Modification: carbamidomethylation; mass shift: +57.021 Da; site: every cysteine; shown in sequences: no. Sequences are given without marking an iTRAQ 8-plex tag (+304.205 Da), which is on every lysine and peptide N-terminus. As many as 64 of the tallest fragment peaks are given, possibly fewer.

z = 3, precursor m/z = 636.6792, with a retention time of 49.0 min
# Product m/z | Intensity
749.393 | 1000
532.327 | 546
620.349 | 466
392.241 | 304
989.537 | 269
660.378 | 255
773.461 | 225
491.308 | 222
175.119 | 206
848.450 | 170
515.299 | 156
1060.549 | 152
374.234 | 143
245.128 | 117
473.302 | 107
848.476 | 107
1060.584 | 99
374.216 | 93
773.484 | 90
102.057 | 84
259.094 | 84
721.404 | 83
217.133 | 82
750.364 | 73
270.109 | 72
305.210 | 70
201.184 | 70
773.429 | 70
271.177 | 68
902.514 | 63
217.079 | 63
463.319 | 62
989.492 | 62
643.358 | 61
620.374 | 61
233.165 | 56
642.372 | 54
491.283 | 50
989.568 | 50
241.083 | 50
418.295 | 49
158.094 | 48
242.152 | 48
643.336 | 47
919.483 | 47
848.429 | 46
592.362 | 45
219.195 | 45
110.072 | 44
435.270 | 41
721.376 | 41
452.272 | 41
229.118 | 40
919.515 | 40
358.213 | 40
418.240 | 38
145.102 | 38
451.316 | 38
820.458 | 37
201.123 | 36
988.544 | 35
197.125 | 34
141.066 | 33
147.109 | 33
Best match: SVEEVASEIQPFLR
Conf.: 99%
Chemical formula: C78[13C]7H138N21[15N]O27 | Share of listed intensity explained: 72% | Cleavages seen: 12 of 13 | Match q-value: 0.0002 | Source protein: SH3 domain-containing protein (DSP, A0ABI7XPD1) | Location: 2009-2022 | Measured neutral mass: 1907.016 Da
Labelled peaks: b4+ (749.393), y4+ (532.327), b3+ (620.349), b1+ (392.241), y8+ (989.537), y5+ (660.378), y6+ (773.461), b2+ (491.308), y1+ (175.119), y4-NH3+ (515.299), int. PF (245.128), b2-H2O+ (473.302), b5+ (848.476), y9+ (1060.584), int. EE (259.094), a4+ (721.404), int. PF-CO (217.133), whole tag (305.210), y2-NH3+ (271.177), y7+ (902.514), int. SE (217.079), a2+ (463.319), y5-NH3+ (643.358), int. EE-H2O (241.083), y1-NH3+ (158.094), a3+ (592.362), y3+ (435.270), int. VE (229.118), b6+ (919.515), int. PFL (358.213), y3-NH3+ (418.240), int. VE-CO (201.123), b7-H2O+ (988.544)

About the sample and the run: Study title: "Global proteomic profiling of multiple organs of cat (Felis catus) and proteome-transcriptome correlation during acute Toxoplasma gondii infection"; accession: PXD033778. In terms of species, the sample is from Felis catus. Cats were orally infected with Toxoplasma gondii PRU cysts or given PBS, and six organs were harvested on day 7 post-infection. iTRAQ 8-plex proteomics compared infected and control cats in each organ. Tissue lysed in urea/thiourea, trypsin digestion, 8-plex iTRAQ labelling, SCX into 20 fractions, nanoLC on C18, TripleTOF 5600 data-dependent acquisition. Digested with trypsin. Recorded on TripleTOF 5600.